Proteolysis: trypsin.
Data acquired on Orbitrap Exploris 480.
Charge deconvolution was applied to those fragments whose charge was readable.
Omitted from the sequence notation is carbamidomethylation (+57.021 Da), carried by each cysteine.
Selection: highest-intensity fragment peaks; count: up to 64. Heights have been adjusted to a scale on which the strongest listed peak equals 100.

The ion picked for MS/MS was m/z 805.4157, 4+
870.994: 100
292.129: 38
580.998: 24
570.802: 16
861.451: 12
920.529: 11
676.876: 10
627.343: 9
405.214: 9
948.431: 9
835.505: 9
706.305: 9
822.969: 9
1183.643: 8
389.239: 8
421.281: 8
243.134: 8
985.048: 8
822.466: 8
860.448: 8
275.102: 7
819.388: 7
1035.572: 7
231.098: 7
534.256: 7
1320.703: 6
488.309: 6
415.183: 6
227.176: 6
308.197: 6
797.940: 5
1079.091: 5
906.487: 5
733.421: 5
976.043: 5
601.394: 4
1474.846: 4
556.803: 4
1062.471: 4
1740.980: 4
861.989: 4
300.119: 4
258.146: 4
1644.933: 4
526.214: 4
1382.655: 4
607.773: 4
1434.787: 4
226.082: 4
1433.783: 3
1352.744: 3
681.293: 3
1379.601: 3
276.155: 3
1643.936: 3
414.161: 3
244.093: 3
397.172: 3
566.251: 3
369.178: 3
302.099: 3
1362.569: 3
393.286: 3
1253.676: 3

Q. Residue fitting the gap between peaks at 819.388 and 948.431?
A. Measured gap 129.043 versus residue mass 129.043: a match to glutamate (E).

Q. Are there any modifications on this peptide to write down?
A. None.

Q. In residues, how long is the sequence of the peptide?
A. Residues: 28.

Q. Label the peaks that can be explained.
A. y2 at 276.16, y3 at 389.24, y4 at 488.31, y5 at 601.39, y7 at 835.51, y10 at 1183.64, y11 at 1320.70, y12 at 1433.78, y14 at 1643.94, y14++ at 822.47, y15 at 1740.98, y15++ at 870.99, y15+++ at 581.00, y16++ at 920.53, y17++ at 985.05, y18++ at 1035.57, y19++ at 1079.09, b2 at 292.13, b3 at 405.21, b4 at 534.26, b6 at 706.31, b7 at 819.39, b8 at 948.43, b9 at 1062.47, b12 at 1379.60, y2-H2O at 258.15, y15-H2O++ at 861.99, y17-H2O++ at 976.04, b2-NH3 at 275.10, b12-NH3 at 1362.57, internal EN-H2O at 226.08, internal IL at 227.18, internal TE at 231.10, internal LE at 243.13, internal EN at 244.09, internal EGD at 302.10, internal PPI at 308.20, internal LEGD at 415.18, internal PPIL at 421.28, y14++ iso1 at 822.97, y12 iso1 at 1434.79, y14 iso1 at 1644.93

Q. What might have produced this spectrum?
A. YQLEGDLENSTEVPPILHSNFPHLVLEK - secure

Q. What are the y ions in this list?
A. y2, y3, y4, y5, y7, y10, y11, y12, y14, y15, y16, y17, y18 and y19.

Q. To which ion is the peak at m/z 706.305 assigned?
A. It is b6 at m/z 706.305: the first 6 residues (YQLEGD), charge 1+.

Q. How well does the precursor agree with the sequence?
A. The calculated m/z is 805.4147, so the error is +1.3 ppm.

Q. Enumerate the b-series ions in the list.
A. b2, b3, b4, b6, b7, b8, b9 and b12.